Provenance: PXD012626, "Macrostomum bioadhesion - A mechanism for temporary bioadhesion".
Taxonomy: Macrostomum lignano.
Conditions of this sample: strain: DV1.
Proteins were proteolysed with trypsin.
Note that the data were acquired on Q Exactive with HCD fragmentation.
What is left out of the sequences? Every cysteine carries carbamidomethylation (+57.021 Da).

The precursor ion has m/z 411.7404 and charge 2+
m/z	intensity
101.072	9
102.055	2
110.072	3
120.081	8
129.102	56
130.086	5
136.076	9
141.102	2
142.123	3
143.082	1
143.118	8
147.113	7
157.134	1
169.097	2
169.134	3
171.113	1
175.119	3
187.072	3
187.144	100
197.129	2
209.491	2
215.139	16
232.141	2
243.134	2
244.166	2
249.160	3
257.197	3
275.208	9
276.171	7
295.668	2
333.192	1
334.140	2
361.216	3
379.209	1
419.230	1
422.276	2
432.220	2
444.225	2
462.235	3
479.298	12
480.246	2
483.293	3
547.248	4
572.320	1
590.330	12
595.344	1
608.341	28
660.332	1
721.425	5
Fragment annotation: 102.055 (Imm-E), 120.081 (Imm-F), 129.102 (y1-H2O), 130.086 (y1-NH3), 147.113 (y1), 187.072 (int(EG)), 187.144 (a2), 197.129 (b2-H2O), 215.139 (b2), 243.134 (int(LE)), 257.197 (y2-H2O), 275.208 (y2), 276.171 (int(FK)), 295.668 (y5-H2O++), 333.192 (int(GFK)), 334.140 (int(EGF)), 361.216 (y6++), 422.276 (y3), 462.235 (int(EGFK)), 479.298 (y4), 590.330 (y5-H2O), 608.341 (y5), 721.425 (y6)
Possible sequences:
* TLEGFKK	firm
Formula: C38H63N9O11 | Theoretical neutral mass: 821.4647 Da | Matched intensity: 80% | Bond coverage: 6 of 6 | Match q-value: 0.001 | Measured neutral mass: 821.466 Da | Order not shown by the fragments: none